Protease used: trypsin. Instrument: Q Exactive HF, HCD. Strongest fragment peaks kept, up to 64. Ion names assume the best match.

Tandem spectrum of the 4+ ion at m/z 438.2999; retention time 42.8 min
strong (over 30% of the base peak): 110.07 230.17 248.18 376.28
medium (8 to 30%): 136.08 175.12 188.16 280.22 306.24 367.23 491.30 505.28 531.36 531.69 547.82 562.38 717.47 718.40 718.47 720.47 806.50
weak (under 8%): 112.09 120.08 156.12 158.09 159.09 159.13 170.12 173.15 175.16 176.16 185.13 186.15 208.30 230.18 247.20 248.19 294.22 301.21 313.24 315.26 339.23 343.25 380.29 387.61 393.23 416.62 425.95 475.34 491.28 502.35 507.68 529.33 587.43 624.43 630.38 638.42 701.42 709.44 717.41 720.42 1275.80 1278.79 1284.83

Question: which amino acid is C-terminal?
That is lysine (K).

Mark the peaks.
- y1 +K(+229.16), 376.28
- y2 +V, 475.34
- y3 +S, 562.38
- y4 +F, 709.44
- y5 +P, 806.50
- b1 +(+229.16)-K(+229.16), 587.43
- b1++, 294.22
- b5++, 638.42
- b5+++, 425.95
- F immonium, 120.08
- tag ion, 230.17

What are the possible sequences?
(+229.16)-K(+229.16)K(+229.16)PFSVK(+229.16)
How sure: very high, 99%
Competing matches: none

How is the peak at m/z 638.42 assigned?
Peak at m/z 638.42, assigned b5++: the first 5 residues (KKPFS), charge 2+.

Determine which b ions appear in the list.
b1 and b5.